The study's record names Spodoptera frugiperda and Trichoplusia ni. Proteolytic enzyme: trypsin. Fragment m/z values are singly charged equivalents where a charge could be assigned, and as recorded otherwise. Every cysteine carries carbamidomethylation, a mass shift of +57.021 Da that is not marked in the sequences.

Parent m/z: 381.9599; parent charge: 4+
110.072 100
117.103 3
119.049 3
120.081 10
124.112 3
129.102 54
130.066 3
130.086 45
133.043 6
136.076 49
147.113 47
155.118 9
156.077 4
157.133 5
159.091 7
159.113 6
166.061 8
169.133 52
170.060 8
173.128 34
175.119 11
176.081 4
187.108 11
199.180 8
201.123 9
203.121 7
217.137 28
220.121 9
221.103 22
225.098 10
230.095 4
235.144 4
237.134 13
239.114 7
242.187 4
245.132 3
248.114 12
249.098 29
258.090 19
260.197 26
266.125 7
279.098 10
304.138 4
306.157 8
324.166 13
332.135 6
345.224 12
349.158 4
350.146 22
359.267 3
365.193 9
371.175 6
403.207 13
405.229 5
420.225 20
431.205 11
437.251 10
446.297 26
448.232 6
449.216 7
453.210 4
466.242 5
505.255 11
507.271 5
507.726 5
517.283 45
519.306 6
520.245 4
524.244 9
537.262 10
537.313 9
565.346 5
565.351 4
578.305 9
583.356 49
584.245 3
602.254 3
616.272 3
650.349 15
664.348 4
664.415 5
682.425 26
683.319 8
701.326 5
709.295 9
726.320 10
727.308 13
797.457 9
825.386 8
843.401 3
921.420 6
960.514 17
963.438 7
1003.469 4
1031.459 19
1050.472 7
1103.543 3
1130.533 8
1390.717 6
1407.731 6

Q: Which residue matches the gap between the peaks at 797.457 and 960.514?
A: The peaks are 163.057 apart, matching tyrosine (Y) with residue mass 163.063.

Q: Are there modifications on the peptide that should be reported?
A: No reportable modification.

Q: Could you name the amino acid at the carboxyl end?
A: Lysine, symbol K.

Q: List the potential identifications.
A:
1) VQHTVYDVHSVLK, probability 0.99

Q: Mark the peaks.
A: 110.072 imm. H | 129.102 y1-H2O | 130.086 y1-NH3 | 136.076 imm. Y | 147.113 y1 | 242.187 y2-H2O | 260.197 y2 | 306.157 int. VHS-H2O | 324.166 int. VHS | 359.267 y3 | 365.193 b3 | 437.251 int. HSVL | 446.297 y4 | 448.232 b4-H2O | 449.216 b4-NH3 | 466.242 b4 | 565.346 y5-H2O | 583.356 y5 | 664.415 y6-H2O | 682.425 y6 | 797.457 y7 | 825.386 b7-H2O | 843.401 b7 | 960.514 y8 | 1407.731 y12-H2O

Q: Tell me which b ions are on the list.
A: b3, b4 and b7.

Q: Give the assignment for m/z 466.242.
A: It is b4 at m/z 466.242: the first 4 residues (VQHT), charge 1+.

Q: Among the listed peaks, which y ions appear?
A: y1, y2, y3, y4, y5, y6, y7 and y8.